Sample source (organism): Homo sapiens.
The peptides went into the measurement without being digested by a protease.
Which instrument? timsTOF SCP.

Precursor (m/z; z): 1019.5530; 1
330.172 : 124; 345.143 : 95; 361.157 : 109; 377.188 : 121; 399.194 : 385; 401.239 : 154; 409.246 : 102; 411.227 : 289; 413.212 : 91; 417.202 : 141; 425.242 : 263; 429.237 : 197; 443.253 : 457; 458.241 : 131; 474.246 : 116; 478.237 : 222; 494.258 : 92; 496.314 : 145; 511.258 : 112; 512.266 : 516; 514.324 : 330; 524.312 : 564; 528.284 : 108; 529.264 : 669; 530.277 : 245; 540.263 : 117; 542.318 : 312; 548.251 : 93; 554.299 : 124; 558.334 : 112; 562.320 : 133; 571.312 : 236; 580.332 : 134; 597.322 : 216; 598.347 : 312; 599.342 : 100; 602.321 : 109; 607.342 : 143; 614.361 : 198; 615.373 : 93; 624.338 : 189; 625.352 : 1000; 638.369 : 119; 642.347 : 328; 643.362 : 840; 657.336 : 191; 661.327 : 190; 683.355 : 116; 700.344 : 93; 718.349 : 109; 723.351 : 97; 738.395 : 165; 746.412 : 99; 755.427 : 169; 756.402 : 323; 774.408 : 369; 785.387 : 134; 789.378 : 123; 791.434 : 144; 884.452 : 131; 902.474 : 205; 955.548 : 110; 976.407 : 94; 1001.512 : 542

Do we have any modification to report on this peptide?
None to report.

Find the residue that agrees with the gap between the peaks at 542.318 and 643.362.
Here the gap is 101.044, a match for threonine (T) with its residue mass of 101.048.

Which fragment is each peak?
625.352: b6-H2O
643.362: b6
524.312: b5-H2O
443.253: b4
774.408: b7
514.324: a5
756.402: b7-H2O
542.318: b5
425.242: b4-H2O
478.237: y4
902.474: b8
429.237: internal LDTV
661.327: y6-NH3
417.202: internal DTVT
884.452: b8-H2O
330.172: internal LDT
377.188: y3
361.157: internal TMQ
746.412: a7
615.373: a6

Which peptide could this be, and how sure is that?
LLDTVTMQV, 99%

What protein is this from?
Coatomer subunit gamma-1 (COPG1, Q9Y678), residues 848 to 856.

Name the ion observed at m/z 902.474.
At m/z 902.474: b8, corresponding to the first 8 residues (LLDTVTMQ), charge 1+.